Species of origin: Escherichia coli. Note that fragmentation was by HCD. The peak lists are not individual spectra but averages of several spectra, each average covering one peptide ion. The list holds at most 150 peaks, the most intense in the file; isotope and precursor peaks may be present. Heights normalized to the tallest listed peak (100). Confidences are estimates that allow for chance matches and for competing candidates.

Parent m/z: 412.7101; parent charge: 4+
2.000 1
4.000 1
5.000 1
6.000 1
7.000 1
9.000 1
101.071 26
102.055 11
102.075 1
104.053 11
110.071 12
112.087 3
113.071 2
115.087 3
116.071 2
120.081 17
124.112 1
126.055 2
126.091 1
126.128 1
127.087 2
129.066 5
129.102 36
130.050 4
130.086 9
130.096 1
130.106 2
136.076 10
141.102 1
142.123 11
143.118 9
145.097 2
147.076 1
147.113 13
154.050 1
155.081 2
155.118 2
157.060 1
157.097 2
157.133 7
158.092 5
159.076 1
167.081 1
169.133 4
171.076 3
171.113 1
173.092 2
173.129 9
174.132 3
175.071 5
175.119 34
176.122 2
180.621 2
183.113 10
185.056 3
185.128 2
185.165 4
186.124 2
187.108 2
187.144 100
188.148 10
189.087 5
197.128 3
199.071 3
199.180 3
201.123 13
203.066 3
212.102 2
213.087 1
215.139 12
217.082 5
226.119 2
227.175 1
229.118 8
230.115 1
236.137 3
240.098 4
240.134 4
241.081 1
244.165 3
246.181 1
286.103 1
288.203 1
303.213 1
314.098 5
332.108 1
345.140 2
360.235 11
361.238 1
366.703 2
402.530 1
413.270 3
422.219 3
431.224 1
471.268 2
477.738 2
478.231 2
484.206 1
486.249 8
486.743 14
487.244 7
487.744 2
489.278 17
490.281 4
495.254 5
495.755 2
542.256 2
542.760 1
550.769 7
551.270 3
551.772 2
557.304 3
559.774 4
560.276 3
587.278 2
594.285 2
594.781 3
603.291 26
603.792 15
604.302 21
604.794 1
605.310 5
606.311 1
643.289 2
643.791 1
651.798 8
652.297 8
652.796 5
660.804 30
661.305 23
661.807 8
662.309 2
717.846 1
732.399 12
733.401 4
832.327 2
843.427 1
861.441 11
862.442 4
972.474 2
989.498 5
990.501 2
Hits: {"TILDSEQEKDEGKR": "99%"}
Formula: C67H114N20O28; Calculated mass: 1646.8111 Da; Share of listed intensity explained: 69%; Bonds covered: 12 of 13; Protein's organism: Escherichia coli; Order not shown by the fragments: T1-I2
Matched peaks: 101.07 -> Imm-Q; 102.06 -> Imm-E; 102.08 -> Imm-Q M+1; 112.09 -> Imm-R-NH3; 158.09 -> y1-NH3; 175.07 -> internal DS-CO; 175.12 -> y1; 176.12 -> y1 M+1; 180.62 -> y3^2+; 185.06 -> internal DS-H2O; 186.12 -> internal GK; 187.14 -> a2; 188.15 -> a2 M+1; 189.09 -> internal SE-CO; 197.13 -> b2-H2O; 199.07 -> internal SE-H2O; 199.18 -> internal IL-CO; 201.12 -> internal LD-CO; 203.07 -> internal DS; 215.14 -> b2; 217.08 -> internal SE; 227.18 -> internal IL; 229.12 -> internal LD; 236.14 -> y4-H2O^2+; 303.21 -> y2; 314.10 -> internal DSE-H2O; 332.11 -> internal DSE; 345.14 -> internal SEQ; 360.24 -> y3; 361.24 -> y3 M+1; 366.70 -> y6^2+; 402.53 -> y10^3+; 422.22 -> y7-H2O^2+; 431.22 -> y7^2+; 471.27 -> y4-H2O; 486.25 -> y8-H2O^2+; 486.74 -> y8-NH3^2+; 487.24 -> y8-NH3^2+ M+1; 487.74 -> y8-NH3^2+ M+2; 489.28 -> y4; 490.28 -> y4 M+1; 495.25 -> y8^2+; 495.76 -> y8^2+ M+1; 550.77 -> y9-H2O^2+; 551.27 -> y9-H2O^2+ M+1; 551.77 -> y9-H2O^2+ M+2; 559.77 -> y9^2+; 560.28 -> y9^2+ M+1; 587.28 -> y5-NH3; 594.29 -> y10-H2O^2+; 594.78 -> y10-NH3^2+; 603.29 -> y10^2+; 603.79 -> y10^2+ M+1; 604.30 -> y5; 605.31 -> y5 M+1; 606.31 -> y5 M+2; 651.80 -> y11-H2O^2+; 652.30 -> y11-H2O^2+ M+1; 652.80 -> y11-H2O^2+ M+2; 660.80 -> y11^2+; 661.31 -> y11^2+ M+1; 661.81 -> y11^2+ M+2; 662.31 -> y11^2+ M+3; 732.40 -> y6; 733.40 -> y6 M+1; 843.43 -> y7-H2O; 861.44 -> y7; 862.44 -> y7 M+1; 972.47 -> y8-NH3; 989.50 -> y8; 990.50 -> y8 M+1